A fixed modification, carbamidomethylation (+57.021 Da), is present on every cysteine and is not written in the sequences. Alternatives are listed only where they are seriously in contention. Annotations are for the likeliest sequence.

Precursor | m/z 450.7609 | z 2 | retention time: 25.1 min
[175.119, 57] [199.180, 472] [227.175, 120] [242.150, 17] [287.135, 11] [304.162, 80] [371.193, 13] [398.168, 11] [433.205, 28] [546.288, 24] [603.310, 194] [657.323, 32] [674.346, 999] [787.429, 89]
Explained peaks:
175.119	y1
304.162	y2
433.205	y3
546.288	y4
603.310	y5
674.346	y6
787.429	y7
227.175	b2
287.135	y2-17
657.323	y6-17
199.180	a2
242.150	IAG internal
371.193	AGLE internal
Interpretation: LIAGLEER [very high]
Formula: C39H69N11O13
Error: -0.4 ppm
Explained intensity: 100%
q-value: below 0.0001
Protein: Methylmalonyl-CoA mutase (scpA3, A0A0D8FVW8)
Organism: Ferrimicrobium acidiphilum
Neutral mass: 899.507 Da

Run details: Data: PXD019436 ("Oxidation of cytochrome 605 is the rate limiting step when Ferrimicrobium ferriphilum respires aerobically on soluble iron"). The sample is from Ferrimicrobium acidiphilum DSM 19497. Recorded for this sample: strain: DSM 19497; material: cells. Digestion enzyme: trypsin. Spectra were acquired by HCD fragmentation; the instrument was Orbitrap Fusion.